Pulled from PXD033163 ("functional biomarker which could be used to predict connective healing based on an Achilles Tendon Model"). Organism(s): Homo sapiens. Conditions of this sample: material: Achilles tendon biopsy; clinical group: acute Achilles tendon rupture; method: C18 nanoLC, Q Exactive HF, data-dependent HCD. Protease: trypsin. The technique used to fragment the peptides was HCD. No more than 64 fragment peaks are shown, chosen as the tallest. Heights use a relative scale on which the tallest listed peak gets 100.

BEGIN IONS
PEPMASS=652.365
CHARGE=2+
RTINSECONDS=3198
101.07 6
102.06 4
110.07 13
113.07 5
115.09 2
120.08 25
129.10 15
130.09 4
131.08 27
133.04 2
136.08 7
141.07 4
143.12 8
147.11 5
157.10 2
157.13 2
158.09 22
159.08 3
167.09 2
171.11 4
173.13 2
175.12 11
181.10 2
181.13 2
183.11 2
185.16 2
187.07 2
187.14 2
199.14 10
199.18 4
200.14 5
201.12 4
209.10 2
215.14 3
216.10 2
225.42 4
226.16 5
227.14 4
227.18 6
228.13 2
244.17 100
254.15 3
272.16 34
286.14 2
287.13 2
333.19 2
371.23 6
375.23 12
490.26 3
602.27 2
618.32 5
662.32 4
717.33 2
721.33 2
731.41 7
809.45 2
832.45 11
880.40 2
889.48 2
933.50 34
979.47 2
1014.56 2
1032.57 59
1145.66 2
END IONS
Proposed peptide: [Carbamidomethyl]-TIVTTLQDSIR 0.80
Explained peaks:
101.07: immonium Q
131.08: a1
158.09: y1-NH3
159.08: b1
173.13: int. VT-CO
175.12: y1
183.11: int. VT-H2O
187.14: int. TL-CO
201.12: int. VT
215.14: int. TL
244.17: a2
254.15: b2-H2O
272.16: b2
371.23: b3
375.23: y3
490.26: y4
618.32: y5
731.41: y6
832.45: y7
933.50: y8
1014.56: y9-H2O
1032.57: y9
1145.66: y10